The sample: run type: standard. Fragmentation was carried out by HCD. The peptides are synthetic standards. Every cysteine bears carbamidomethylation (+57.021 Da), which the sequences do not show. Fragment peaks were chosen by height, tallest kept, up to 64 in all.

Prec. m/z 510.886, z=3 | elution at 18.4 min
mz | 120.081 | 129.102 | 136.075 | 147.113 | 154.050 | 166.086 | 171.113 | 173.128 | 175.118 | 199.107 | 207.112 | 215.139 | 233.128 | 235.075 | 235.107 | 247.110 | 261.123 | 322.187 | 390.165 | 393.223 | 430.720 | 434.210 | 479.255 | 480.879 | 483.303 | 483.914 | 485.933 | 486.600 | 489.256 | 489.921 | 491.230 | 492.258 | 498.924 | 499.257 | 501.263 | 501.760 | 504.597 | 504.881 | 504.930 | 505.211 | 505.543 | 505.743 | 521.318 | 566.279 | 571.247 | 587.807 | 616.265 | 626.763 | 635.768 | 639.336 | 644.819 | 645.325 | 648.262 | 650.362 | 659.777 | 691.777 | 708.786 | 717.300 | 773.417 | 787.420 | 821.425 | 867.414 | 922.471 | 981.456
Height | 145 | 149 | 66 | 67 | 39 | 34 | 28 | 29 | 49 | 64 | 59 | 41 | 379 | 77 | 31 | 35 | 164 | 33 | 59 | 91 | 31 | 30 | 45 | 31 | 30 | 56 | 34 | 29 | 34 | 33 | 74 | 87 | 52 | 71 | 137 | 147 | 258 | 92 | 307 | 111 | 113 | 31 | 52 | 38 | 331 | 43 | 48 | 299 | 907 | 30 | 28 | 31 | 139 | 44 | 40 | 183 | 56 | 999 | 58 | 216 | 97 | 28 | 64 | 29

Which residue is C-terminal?
Arginine, i.e. R.

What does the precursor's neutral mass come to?
Take the m/z, subtract 1.00728, multiply what remains by 3, and you get 1529.636 Da.

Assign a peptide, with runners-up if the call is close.
PYECNGCEKAFR, probability 0.99

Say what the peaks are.
120.081 -> imm F | 136.075 -> imm Y | 175.118 -> y1 | 233.128 -> a2 | 261.123 -> b2 | 322.187 -> y2 | 390.165 -> b3 | 393.223 -> y3 | 434.210 -> y7^2 | 491.230 -> y8^2 | 504.881 -> p-H2O^3 | 505.211 -> p-NH3^3 | 505.543 -> p-NH3^3 M+1 | 521.318 -> y4 | 571.247 -> y9^2 | 626.763 -> y10-H2O^2 | 635.768 -> y10^2 | 650.362 -> y5 | 708.786 -> y11-NH3^2 | 717.300 -> y11^2 | 867.414 -> y7 | 981.456 -> y8

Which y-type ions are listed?
y1, y2, y3, y4, y5, y7, y8, y9, y10 and y11.

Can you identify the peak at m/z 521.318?
Ion: y4. m/z: 521.318. Corresponds to the last 4 residues (KAFR), charge 1+.

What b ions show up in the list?
b2 and b3.